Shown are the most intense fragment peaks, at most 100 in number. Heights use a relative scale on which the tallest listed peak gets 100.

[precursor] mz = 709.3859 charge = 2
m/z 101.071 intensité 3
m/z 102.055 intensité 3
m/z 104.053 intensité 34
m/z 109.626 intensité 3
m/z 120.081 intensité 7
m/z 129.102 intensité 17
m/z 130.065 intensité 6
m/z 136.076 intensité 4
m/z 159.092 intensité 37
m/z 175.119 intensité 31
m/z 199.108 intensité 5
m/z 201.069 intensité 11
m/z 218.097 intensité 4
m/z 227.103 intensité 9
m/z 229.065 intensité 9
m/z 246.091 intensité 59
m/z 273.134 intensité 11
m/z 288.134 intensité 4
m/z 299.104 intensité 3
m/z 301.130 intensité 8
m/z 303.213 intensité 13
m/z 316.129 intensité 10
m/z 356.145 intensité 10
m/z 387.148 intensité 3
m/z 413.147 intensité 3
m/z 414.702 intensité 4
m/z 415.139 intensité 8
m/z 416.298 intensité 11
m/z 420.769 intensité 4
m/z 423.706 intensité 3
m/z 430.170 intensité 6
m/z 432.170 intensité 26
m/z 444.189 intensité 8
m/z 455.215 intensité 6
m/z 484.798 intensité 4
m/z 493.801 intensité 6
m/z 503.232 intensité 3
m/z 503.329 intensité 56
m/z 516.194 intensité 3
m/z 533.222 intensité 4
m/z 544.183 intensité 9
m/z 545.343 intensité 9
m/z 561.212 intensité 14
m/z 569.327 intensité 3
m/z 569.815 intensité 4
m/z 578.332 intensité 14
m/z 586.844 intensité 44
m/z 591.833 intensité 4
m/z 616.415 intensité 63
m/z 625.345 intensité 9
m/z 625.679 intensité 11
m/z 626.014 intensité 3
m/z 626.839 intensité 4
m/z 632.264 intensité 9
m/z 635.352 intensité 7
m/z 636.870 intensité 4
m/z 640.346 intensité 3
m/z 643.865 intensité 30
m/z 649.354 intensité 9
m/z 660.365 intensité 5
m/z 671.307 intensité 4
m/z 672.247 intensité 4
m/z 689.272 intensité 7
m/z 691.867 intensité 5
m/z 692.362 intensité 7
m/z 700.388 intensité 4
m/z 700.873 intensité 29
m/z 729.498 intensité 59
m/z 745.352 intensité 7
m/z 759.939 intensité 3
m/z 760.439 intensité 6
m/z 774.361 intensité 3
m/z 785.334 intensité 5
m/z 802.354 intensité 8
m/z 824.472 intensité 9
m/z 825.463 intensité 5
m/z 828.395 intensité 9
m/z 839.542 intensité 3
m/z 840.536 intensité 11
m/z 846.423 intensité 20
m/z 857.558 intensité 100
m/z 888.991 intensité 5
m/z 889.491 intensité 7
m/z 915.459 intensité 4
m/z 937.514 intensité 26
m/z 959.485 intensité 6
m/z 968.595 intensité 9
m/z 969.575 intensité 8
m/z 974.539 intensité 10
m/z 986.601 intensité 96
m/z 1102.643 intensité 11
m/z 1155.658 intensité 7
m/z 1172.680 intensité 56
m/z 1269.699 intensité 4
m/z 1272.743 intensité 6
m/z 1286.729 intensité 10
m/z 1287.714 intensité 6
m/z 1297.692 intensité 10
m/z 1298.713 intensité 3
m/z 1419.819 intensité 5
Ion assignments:
857.56,y7
986.60,y8
616.42,y5
246.09,b2
729.50,y6
1172.68,y9
503.33,y4
586.84,y9++
159.09,imm. W
104.05,imm. M
175.12,y1
643.87,y10++
700.87,parent-NH3++
432.17,b3
578.33,y9-NH3++
561.21,b4
303.21,y2
416.30,y3
840.54,y7-NH3
273.13,int NW-CO
1286.73,y10
316.13,int WE
229.07,b2-NH3
544.18,b4-NH3
968.60,y8-H2O
969.58,y8-NH3
444.19,int WEQ
301.13,int NW
802.35,b6
689.27,b5
1155.66,y9-NH3
635.35,y10-NH3++
430.17,int NWE
493.80,y8++
785.33,b6-NH3
218.10,a2
420.77,y7-NH3++
288.13,int WE-CO
1269.70,y10-NH3
533.22,a4
484.80,y8-H2O++
672.25,b5-NH3
101.07,imm. Q
839.54,y7-H2O
102.06,imm. E
774.36,a6
Candidate: MNWEQLLSLKR
Confidence in the match: 0.99
Alternative assignments: none close
Calculated mass: 1416.7548 Da
Mass error: +1.8 ppm
Share of listed intensity explained: 72%
Backbone bonds with an ion: 10 of 10
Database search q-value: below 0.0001
Protein match: Deoxyguanosinetriphosphate triphosphohydrolase (Celly_1651, F0RAR9)
Residues: 1-11
Measured neutral mass: 1416.757 Da
Order not fixed by the main ion series: none

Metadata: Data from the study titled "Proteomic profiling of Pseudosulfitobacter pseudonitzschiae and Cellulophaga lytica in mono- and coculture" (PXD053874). Species in the dataset: Cellulophaga lytica and Pseudosulfitobacter pseudonitzschiae. The sample: material: cells from agar colonies; medium: RMAR agar (1.2% agar). Cleavage enzyme: trypsin. These are HCD spectra acquired on Orbitrap Exploris 480.